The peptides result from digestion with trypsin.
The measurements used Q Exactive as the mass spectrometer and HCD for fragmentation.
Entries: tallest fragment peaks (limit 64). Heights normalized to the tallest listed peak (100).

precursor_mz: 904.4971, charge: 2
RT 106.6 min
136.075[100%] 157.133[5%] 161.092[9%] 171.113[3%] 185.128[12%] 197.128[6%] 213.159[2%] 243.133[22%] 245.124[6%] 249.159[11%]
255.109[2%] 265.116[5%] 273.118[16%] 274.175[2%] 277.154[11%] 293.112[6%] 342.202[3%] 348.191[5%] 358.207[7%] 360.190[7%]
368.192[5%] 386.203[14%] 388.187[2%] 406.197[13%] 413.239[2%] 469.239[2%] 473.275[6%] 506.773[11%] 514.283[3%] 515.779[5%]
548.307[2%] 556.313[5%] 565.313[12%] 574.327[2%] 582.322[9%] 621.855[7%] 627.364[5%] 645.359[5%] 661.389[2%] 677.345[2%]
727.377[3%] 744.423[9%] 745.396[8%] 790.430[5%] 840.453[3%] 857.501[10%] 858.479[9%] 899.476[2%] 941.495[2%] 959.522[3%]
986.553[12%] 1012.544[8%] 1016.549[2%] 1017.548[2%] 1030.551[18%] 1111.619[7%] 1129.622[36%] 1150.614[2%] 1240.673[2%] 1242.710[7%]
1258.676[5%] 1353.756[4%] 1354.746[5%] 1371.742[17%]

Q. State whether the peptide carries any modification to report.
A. Negative.

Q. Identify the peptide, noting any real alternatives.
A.
  IGSGAPVYLTAVLEYLAA | 0.99

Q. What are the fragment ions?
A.
imm(Y)	136.075
b12	1129.622
int(LE)	243.133
b11	1030.551
b14	1371.742
int(GSGA)	273.118
b5	386.203
int(LEY)	406.197
int(LA)	185.128
int(YL)	277.154
int(YL-CO)	249.159
b7	582.322
b9	858.479
y2	161.092
b8	745.396
b11-H2O	1012.544
a5	358.207
b13	1242.710
int(PVY)	360.190
b12-H2O	1111.619
int(PVYL)	473.275
int(EY)	293.112
int(PV)	197.128
int(EY-CO)	265.116
int(LA-CO)	157.133
int(YLA)	348.191
int(PVYLTA)	645.359
b5-H2O	368.192
b14-H2O	1353.756
b2	171.113
b10	959.522
int(VLE)	342.202
b8-H2O	727.377
b9-H2O	840.453
y3	274.175
int(LEY-H2O)	388.187
int(VL)	213.159
b10-H2O	941.495
int(AVLE)	413.239

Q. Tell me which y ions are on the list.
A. y2 and y3.

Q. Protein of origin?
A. Histone H2A.1 (HTA1, P04911), residues 45 to 62 (shared; other genes: 1).

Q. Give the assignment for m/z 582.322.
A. You are looking at b7 at m/z 582.322, which corresponds to the first 7 residues (IGSGAPV), charge 1+.